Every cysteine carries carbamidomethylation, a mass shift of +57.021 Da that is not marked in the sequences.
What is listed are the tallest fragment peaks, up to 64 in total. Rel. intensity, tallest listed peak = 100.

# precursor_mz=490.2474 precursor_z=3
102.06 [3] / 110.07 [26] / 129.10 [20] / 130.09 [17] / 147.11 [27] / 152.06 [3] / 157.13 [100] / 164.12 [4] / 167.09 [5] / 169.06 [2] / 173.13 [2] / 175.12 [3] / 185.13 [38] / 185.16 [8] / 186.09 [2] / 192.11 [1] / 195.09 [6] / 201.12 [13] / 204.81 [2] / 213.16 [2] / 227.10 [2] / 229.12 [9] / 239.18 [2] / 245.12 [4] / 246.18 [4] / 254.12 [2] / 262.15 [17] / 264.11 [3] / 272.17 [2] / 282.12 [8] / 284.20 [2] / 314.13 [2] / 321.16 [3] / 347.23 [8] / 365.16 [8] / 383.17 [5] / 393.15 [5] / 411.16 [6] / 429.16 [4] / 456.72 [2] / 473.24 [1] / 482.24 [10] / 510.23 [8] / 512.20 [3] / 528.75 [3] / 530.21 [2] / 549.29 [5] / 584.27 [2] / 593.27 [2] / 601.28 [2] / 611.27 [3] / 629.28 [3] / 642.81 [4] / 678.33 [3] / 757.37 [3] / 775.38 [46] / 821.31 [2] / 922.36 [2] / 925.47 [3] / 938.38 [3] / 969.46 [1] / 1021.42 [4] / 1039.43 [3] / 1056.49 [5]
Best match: ALVESGHPESDTVK (prob. 0.99)
PTMs: none | Chemical formula: C62H101N17O24 | Calculated monoisotopic mass: 1467.7205 Da | Mass error: -0.1 ppm | Intensity explained: 79% | Cleavages seen: 11 of 13 | Neutral mass: 1467.720 Da | Stretches of unproven order: A1-L2, S10-D11
Matched peaks: 147.11 (y1), 246.18 (y2), 347.23 (y3), 549.29 (y5), 678.33 (y6), 775.38 (y7), 456.72 (y8^2+), 969.46 (y9), 1056.49 (y10), 528.75 (y10^2+), 593.27 (y11^2+), 642.81 (y12^2+), 185.13 (b2), 284.20 (b3), 129.10 (y1-H2O), 130.09 (y1-NH3), 757.37 (y7-H2O), 584.27 (y11-H2O^2+), 157.13 (a2), 167.09 (internal GH-CO), 173.13 (internal TV-CO), 185.16 (internal LV-CO), 195.09 (internal GH), 201.12 (internal TV), 213.16 (internal LV), 227.10 (internal PE), 229.12 (internal VE), 264.11 (internal SGH-H2O), 282.12 (internal SGH), 314.13 (internal PES), 411.16 (internal ESGH), 429.16 (internal PESD), 530.21 (internal PESDT), 629.28 (internal PESDTV), 102.06 (imm E), 110.07 (imm H)

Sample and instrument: Digestion: trypsin. MS used: Q Exactive.